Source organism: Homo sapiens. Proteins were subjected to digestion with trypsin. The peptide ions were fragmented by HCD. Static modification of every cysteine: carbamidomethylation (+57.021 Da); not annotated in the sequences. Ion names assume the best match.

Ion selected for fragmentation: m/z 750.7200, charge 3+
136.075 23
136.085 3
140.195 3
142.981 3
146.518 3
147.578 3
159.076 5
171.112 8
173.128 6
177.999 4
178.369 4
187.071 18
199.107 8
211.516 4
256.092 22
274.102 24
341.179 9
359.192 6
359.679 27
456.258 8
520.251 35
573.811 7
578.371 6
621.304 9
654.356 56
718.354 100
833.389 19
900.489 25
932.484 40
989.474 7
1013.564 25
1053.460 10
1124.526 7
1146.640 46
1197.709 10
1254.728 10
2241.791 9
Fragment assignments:
  520.251 y4
  621.304 y5 +T
  718.354 y6 +P
  359.679 y6²⁺
  833.389 y7 +D
  1053.460 y9 +GY
  1124.526 y10 +A
  932.484 y16²⁺
  187.071 b2 +GE
  274.102 b3 +S
  1013.564 b9
  1197.709 b11 +LA
  1254.728 b12 +G
  456.258 y4-CH4SO
  654.356 y6-CH4SO
  900.489 y16-CH4SO²⁺
  256.092 b3-H2O
  159.076 a2
  171.112 internal PT-CO
  199.107 internal PT
  136.075 imm Y
Assignment: GESIPIRLFLAGYDPTPTM[Oxidation]R
Conf.: 99%
Other contenders: none in contention
Modifications: oxidation on M19
Molecular formula: C101H160N26O30S
Error: -5.9 ppm
Matched intensity: 80%
Cleavages seen: 11 of 19
Species: Homo sapiens
Observed mass: 2249.138 Da